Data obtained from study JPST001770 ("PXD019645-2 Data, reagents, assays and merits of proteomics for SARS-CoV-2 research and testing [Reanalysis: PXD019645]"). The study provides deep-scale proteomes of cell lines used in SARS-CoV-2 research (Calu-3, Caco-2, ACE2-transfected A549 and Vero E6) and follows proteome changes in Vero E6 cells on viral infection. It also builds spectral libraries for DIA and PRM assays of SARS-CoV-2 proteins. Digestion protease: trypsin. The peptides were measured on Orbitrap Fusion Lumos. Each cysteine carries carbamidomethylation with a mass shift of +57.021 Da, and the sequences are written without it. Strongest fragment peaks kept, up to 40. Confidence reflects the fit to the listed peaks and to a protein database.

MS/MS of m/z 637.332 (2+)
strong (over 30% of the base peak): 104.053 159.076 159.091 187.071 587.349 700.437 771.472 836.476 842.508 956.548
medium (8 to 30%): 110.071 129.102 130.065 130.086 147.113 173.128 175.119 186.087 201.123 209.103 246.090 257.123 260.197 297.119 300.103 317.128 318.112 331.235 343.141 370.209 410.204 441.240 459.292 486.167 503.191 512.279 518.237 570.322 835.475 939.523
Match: DAMNAAIQQAIK
Confidence: almost certain
Mods: none | Measured neutral mass: 1272.649 Da
Peaks accounted for: imm. M (104.053) | y1-H2O (129.102) | y1-NH3 (130.086) | y1 (147.113) | a2 (159.076) | int(NA) (186.087) | b2 (187.071) | int(MN) (246.090) | int(QQ) (257.123) | y2 (260.197) | b3-H2O (300.103) | int(AMN) (317.128) | b3 (318.112) | y3 (331.235) | int(IQQ) (370.209) | y4 (459.292) | b5-NH3 (486.167) | b5 (503.191) | y5-NH3 (570.322) | y5 (587.349) | y6 (700.437) | y7 (771.472) | y8 (842.508) | y9-NH3 (939.523) | y9 (956.548)